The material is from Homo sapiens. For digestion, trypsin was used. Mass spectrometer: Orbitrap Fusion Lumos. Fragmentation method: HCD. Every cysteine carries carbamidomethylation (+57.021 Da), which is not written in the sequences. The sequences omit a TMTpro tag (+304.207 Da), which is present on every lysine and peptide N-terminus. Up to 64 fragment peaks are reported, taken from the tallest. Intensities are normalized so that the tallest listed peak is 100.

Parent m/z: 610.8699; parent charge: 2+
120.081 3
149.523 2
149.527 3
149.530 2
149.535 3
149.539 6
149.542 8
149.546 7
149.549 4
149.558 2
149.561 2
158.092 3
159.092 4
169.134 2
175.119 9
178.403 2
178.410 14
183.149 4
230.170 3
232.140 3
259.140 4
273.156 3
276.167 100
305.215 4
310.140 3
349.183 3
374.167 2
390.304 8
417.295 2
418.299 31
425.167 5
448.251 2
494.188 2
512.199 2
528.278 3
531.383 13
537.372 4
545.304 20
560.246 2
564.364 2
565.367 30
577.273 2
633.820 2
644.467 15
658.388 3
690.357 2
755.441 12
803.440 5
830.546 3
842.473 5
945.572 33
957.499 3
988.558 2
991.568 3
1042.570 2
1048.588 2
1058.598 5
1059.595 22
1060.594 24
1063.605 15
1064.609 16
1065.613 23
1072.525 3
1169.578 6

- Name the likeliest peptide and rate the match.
  ILLWDTR
Estimated confidence: high

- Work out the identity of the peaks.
  y1 175.119
y2 276.167
y4 577.273
y5 690.357
y6 803.440
b1 418.299
b2 531.383
b3 644.467
b4 830.546
b5 945.572
y1-NH3 158.092
y2-NH3 259.140
y3-NH3 374.167
y4-NH3 560.246
a1 390.304
int. LLWD 528.278
imm W 159.092
whole tag 305.215
Probable co-eluting peptide: LFPPDDSPLPVSSR, 3+, precursor 611.00. Ions: y3 349.183, y4 448.251, y5 545.304, b2 565.367, y6 658.388, y7 755.441, y8 842.473, y9 957.499, y10 1072.525, y11 1169.578